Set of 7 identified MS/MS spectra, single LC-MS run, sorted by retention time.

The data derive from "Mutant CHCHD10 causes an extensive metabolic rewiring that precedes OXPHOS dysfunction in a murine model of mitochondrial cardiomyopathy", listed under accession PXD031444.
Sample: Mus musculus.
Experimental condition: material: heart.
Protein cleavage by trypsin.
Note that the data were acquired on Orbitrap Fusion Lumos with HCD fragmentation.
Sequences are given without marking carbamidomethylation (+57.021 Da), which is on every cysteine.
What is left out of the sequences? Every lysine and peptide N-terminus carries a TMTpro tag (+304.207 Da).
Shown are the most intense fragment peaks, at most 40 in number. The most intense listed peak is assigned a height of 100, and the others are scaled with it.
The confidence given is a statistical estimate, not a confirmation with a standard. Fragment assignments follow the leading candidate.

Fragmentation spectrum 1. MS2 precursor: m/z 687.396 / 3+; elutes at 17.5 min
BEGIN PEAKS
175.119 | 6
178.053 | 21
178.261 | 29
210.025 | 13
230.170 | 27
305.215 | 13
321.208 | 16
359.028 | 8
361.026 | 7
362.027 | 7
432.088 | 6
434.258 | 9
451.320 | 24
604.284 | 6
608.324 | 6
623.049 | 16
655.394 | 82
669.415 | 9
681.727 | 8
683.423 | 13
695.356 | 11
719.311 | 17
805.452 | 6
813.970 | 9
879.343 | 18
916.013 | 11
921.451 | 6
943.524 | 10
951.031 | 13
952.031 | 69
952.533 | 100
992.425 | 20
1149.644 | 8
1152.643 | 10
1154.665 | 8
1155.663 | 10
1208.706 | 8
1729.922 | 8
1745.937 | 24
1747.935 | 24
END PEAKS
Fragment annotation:
y1 451.320
y6^2 683.423
y9^2 813.970
b1 434.258
b3 608.324
b4 695.356
b6 921.451
precursor-NH3^3 681.727
intact tag 305.215
Proposed peptide: ESSSPEQQKK, 90%
Cleavages seen: 5 of 9

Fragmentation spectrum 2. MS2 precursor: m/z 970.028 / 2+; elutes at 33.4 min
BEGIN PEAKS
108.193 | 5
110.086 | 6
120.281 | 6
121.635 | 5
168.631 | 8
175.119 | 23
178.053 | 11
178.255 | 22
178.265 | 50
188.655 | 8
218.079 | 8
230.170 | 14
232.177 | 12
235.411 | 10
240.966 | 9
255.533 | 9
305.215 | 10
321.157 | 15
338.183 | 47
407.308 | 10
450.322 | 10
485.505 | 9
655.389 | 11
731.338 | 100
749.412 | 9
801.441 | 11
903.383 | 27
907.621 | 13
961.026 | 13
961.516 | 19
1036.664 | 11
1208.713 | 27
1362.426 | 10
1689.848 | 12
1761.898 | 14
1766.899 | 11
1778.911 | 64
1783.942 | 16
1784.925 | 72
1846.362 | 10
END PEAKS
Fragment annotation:
y1 175.119
y2 338.183
y5 731.338
y7 903.383
b3 907.621
b4 1036.664
b6 1208.713
b7^2 655.389
b9^2 801.441
y2-NH3 321.157
precursor-H2O^2 961.026
precursor-NH3^2 961.516
intact tag 305.215
Proposed peptide: GLKEGDTYEYR, 99%
Cleavages seen: 6 of 10

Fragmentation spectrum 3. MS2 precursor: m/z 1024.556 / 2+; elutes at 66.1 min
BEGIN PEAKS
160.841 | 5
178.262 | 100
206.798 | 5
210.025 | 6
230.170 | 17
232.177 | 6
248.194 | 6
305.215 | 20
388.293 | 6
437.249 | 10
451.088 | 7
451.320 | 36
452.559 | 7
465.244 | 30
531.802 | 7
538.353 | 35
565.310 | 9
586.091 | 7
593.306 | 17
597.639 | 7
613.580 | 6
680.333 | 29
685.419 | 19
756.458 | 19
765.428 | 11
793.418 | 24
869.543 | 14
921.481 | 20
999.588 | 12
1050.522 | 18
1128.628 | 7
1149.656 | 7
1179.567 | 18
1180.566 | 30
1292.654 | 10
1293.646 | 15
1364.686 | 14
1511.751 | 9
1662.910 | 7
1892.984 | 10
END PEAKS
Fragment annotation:
y1 451.320
y2 538.353
y3 685.419
y4 756.458
y5 869.543
b1 465.244
b2 593.306
b3 680.333
b4 793.418
b5 921.481
b6 1050.522
b7 1179.567
b8 1292.654
a1 437.249
a2 565.310
a4 765.428
intact tag 305.215
b8 13C 1293.646
Proposed peptide: CQSLQEELAFSK, 99%
Cleavages seen: 11 of 11

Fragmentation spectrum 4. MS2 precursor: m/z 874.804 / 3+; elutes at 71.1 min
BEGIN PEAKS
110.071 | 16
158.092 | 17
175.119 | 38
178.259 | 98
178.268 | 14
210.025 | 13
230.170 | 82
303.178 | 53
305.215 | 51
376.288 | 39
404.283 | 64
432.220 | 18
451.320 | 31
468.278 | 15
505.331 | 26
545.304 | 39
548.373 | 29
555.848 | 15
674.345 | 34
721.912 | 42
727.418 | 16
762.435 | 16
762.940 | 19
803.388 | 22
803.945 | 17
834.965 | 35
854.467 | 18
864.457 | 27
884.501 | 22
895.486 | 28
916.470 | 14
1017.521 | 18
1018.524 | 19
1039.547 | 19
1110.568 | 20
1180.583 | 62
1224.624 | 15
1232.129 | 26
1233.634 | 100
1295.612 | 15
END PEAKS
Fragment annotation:
y1 175.119
y3 303.178
y4 432.220
y5 545.304
y6 674.345
y7 803.388
y8 916.470
y9 1017.521
y10 1180.583
y11 1295.612
y12^2 864.457
b1 404.283
b2 505.331
b5 895.486
b7^2 721.912
b12^2 1039.547
y1-NH3 158.092
a1 376.288
intact tag 305.215
y9 13C 1018.524
Proposed peptide: VTFQDKDYTIEEIEAGR, 99%
Cleavages seen: 13 of 16

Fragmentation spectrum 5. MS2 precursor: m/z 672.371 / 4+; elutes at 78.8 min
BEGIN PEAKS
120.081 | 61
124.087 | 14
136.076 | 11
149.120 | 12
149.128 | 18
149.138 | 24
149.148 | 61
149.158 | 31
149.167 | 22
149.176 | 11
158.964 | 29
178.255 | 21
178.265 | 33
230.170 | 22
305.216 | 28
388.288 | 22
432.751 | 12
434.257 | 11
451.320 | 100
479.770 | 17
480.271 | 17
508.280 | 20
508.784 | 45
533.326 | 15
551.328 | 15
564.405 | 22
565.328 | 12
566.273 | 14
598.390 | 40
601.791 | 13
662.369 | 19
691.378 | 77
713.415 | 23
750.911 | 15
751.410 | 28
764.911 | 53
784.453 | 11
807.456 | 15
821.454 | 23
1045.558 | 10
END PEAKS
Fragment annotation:
y1 451.320
y2 598.390
y3 713.415
y4 784.453
y6 1045.558
b1 434.257
b2 533.326
b3 662.369
b7^2 691.378
b8^2 764.911
b9^2 821.454
immonium F 120.081
intact tag 305.216
Proposed peptide: EVEDGDKFIFNADFK, 99%
Cleavages seen: 10 of 14

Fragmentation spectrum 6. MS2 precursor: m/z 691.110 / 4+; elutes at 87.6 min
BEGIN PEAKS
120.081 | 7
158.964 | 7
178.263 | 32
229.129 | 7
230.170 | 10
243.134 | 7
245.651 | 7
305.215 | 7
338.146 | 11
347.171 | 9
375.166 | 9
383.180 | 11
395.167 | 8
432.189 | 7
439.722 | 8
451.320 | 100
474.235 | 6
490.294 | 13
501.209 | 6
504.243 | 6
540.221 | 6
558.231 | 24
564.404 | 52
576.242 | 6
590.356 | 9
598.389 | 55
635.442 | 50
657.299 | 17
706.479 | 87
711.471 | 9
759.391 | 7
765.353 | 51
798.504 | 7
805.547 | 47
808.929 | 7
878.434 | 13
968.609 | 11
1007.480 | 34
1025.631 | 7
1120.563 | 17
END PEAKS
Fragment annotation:
y1 451.320
y2 598.389
y3 711.471
y4 798.504
b2 490.294
b4 765.353
b5 878.434
b6 1007.480
b7 1120.563
immonium F 120.081
intact tag 305.215
Proposed peptide: GQCDLELINVCNENSLFK, 99%
Cleavages seen: 9 of 17

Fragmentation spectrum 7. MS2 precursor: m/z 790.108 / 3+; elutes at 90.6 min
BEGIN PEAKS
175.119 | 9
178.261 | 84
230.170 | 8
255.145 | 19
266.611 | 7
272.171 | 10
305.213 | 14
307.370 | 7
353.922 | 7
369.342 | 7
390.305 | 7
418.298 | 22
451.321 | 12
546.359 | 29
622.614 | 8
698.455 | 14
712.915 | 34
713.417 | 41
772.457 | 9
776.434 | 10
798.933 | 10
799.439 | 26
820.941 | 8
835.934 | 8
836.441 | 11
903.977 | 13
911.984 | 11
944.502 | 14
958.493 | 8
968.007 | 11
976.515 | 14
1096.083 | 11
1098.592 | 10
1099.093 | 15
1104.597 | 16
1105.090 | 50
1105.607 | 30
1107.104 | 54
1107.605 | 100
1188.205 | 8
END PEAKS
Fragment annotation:
y1 175.119
y2 272.171
y6 698.455
y12^2 712.915
y14^2 798.933
y16^2 911.984
b1 418.298
b2 546.359
b4 772.457
b6 944.502
b12^2 835.934
y2-NH3 255.145
a1 390.305
intact tag 305.213
y12^2 13C 713.417
b12^2 13C 836.441
Proposed peptide: IQPEGDAQRIEELLSLPR, 90%
Cleavages seen: 7 of 17